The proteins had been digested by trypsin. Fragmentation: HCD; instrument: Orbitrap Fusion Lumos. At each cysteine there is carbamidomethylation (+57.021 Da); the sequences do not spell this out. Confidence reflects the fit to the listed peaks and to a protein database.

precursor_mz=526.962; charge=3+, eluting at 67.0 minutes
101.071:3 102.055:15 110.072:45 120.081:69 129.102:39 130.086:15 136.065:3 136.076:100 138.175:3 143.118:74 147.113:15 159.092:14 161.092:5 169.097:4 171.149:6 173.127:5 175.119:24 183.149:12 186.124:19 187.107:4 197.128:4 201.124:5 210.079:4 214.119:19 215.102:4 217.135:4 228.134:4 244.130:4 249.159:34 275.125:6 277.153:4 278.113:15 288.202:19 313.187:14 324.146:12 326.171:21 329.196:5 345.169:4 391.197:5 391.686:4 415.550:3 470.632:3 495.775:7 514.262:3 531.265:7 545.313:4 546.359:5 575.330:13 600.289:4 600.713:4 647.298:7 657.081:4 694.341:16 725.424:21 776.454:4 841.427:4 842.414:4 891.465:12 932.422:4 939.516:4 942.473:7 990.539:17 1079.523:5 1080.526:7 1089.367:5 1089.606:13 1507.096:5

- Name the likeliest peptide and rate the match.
  LYNVVVDTEVTAKK
ID confidence: almost certain, 99%

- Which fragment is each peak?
  y1 +K 147.113, y5 546.359, y7 +TE 776.454, y8 +D 891.465, y9 +V 990.539, y9++ 495.775, y10 +V 1089.606, y10++ 545.313, b2 +LY 277.153, b3 +N 391.197, y1-H2O 129.102, y1-NH3 130.086, y6-H2O++ 329.196, a2 249.159, int(NVV) 313.187, Imm-E 102.055, Imm-Y 136.076

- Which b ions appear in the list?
  b2 and b3.

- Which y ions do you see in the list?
  y1, y5, y7, y8, y9 and y10.

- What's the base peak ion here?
  m/z 136.076 represents Imm-Y, namely the immonium ion of tyrosine.